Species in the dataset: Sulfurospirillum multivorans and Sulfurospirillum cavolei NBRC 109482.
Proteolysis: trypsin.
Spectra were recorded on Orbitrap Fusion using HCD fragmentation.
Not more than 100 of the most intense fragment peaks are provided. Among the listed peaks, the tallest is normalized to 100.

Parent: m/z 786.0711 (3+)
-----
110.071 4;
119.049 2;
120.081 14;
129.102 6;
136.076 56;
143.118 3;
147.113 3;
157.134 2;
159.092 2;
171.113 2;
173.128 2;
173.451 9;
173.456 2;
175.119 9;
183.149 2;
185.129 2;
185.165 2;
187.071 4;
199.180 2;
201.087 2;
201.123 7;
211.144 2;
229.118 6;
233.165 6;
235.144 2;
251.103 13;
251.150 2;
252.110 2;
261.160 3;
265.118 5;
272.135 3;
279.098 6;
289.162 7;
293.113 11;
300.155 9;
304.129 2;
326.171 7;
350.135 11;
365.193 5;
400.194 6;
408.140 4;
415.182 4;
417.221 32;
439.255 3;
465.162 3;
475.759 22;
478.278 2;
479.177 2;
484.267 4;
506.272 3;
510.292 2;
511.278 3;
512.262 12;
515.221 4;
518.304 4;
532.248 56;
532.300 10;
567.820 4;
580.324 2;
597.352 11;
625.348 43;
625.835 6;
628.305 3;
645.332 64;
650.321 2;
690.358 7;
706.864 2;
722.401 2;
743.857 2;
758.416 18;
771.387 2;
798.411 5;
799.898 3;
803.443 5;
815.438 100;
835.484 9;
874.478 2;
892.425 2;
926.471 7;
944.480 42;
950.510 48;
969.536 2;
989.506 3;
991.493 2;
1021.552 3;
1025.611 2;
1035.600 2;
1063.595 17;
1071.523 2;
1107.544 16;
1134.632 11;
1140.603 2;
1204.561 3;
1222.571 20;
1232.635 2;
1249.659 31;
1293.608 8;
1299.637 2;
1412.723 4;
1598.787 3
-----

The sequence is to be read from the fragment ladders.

Charge 3+ and m/z 786.0711 put the neutral mass of the precursor at 2355.191 Da.

y ions: C-terminus first, starting mass water plus a proton (19.018):
y1 175.119: +156.101 = R
y2 289.162: +114.043 = N
y3 417.221: +128.059 = Q
y4 532.248: +115.027 = D
y5 645.332: +113.084 = L/I
y6 758.416: +113.084 = L/I
y7 815.438: +57.022 = G
y8 944.480: +129.042 = E
y9 1107.544: +163.064 = Y
y10 1222.571: +115.027 = D
y11 1293.608: +71.037 = A
From the final y ion to the full peptide (MH+): 1062.59 = an open gap

In the b series, reading runs from the N-terminus and begins at a proton (1.007):
b2 261.160: +260.153 = tentatively F + L/I, order unknown
b4 512.262: +251.102 = tentatively H + N, order unknown
b5 625.348: +113.086 = L/I
b6 722.401: +97.053 = P
b7 835.484: +113.083 = L/I
b8 950.510: +115.026 = D
b9 1063.595: +113.085 = L/I
b10 1134.632: +71.037 = A
b11 1249.659: +115.027 = D
b12 1412.723: +163.064 = Y
b(n) 1598.787: +186.064 = tentatively W, or A + D, or E + G, order unknown

So far the sequence reads [gap 260.153][gap 251.102]LPLDLADYEGLLDQNR, with masses in place of the unread parts. L is written for L/I.

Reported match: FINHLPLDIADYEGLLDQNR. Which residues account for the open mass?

Gap 260.153 -> FI (260.152)
Gap 251.102 -> NH (251.102)
Its calculated mass is 2355.186 Da, and the precursor gives 2355.191.

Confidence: 99%
Peaks accounted for:
175.119	y1
289.162	y2
417.221	y3
532.248	y4
645.332	y5
758.416	y6
815.438	y7
944.480	y8
1107.544	y9
1222.571	y10
1293.608	y11
261.160	b2
512.262	b4
625.348	b5
722.401	b6
835.484	b7
950.510	b8
475.759	b8^2
1063.595	b9
532.300	b9^2
1134.632	b10
567.820	b10^2
1249.659	b11
1412.723	b12
706.864	b12^2
771.387	b13^2
1598.787	b14
799.898	b14^2
272.135	y2-NH3
400.194	y3-NH3
515.221	y4-NH3
628.305	y5-NH3
798.411	y7-NH3
926.471	y8-H2O
1204.561	y10-H2O
1232.635	b11-NH3
233.165	a2
484.267	a4
597.352	a5
1035.600	a9
143.118	GL-CO internal
157.134	IA-CO internal
171.113	GL internal
183.149	LP-CO internal
185.129	IA internal
187.071	AD internal
201.123	LD-CO internal
211.144	LP internal
229.118	LD internal
251.103	DY-CO internal
251.150	HL internal
252.110	NH internal
265.118	YE-CO internal
279.098	DY internal
293.113	YE internal
300.155	DIA internal
326.171	PLD internal
350.135	ADY internal
365.193	INH internal
408.140	DYE internal
415.182	DIAD internal
439.255	LPLD internal
465.162	DYEG internal
478.278	INHL internal
479.177	ADYE internal
510.292	PLDIA internal
110.071	immonium H
120.081	immonium F
136.076	immonium Y